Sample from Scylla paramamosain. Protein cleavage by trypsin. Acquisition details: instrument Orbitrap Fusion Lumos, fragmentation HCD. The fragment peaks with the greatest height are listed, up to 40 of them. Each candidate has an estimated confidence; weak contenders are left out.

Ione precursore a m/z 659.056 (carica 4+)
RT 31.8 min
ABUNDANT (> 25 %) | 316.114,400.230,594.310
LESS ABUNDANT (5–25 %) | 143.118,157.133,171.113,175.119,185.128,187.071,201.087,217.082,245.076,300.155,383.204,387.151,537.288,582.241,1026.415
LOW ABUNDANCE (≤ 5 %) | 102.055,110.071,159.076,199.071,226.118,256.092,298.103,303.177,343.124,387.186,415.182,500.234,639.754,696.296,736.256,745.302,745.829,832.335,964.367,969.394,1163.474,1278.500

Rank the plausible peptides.
LADEAVASGSELVLDHGHSC(triox)GHPQR, probable, 90%

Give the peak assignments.
* 102.055 = E immonium
* 110.071 = H immonium
* 143.118 = internal-AV-CO
* 157.133 = a2
* 159.076 = internal-AS
* 171.113 = internal-AV
* 175.119 = y1
* 185.128 = b2
* 187.071 = internal-AD
* 199.071 = internal-SE-H2O
* 201.087 = internal-EA
* 217.082 = internal-SE
* 226.118 = internal-PQ
* 245.076 = internal-DE
* 298.103 = internal-ADE-H2O
* 300.155 = b3
* 303.177 = y2
* 316.114 = internal-ADE
* 383.204 = y3-NH3
* 387.151 = internal-ADEA
* 387.186 = internal-GSEL
* 400.230 = y3
* 415.182 = internal-DEAV
* 500.234 = b5
* 537.288 = y4
* 582.241 = y10++
* 594.310 = y5
* 639.754 = y11++
* 696.296 = y12++
* 745.302 = y6
* 745.829 = y13++
* 832.335 = y7
* 969.394 = y8
* 1026.415 = y9
* 1163.474 = y10
* 1278.500 = y11

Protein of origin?
Tyrosinase copper-binding domain-containing protein (O3P69_004988, A0AAW0UDF1), residues 552 to 576 (other genes whose proteins hold it: 1).

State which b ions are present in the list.
b2, b3 and b5.

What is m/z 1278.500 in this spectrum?
m/z 1278.500 = y11; the last 11 residues (DHGHSCGHPQR), charge 1+.